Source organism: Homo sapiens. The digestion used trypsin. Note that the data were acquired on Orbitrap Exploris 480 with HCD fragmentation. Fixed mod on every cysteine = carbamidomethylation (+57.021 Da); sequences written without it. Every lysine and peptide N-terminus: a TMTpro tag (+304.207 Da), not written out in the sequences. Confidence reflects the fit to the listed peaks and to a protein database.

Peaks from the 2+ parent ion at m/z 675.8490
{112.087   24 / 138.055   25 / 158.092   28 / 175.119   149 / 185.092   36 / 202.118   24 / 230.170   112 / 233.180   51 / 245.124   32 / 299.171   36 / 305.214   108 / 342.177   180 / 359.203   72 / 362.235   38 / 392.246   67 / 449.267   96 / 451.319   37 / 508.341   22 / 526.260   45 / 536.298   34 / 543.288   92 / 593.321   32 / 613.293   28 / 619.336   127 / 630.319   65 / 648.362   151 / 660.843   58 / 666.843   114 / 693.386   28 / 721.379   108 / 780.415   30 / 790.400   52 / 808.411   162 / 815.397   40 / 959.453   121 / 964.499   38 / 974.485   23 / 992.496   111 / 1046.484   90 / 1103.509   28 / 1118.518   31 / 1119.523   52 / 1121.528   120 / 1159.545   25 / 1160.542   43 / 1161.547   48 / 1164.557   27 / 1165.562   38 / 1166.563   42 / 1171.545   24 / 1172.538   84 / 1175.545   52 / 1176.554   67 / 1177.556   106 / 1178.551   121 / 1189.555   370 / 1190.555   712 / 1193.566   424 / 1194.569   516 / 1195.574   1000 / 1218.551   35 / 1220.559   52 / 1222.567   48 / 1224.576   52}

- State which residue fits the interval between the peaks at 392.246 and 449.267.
  The step is 57.021; glycine (G) has residue mass 57.021 and matches it.

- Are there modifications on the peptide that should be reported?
  No.

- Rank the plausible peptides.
  SGSGQSPSPSR [near certain, 99%]

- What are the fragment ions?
  Imm-R-17: 112.087
y1-17: 158.092
y1: 175.119
y2-17: 245.124
cleaved tag: 305.214
y3-17: 342.177
y3: 359.203
b1: 392.246
b2: 449.267
y5-17: 526.260
b3: 536.298
y5: 543.288
b4: 593.321
y6-17: 613.293
y6: 630.319
precursor-18^2+: 666.843
a5: 693.386
b5: 721.379
a6: 780.415
b6-18: 790.400
b6: 808.411
y8: 815.397
y10: 959.453
a8: 964.499
b8-18: 974.485
b8: 992.496
b10-17: 1159.545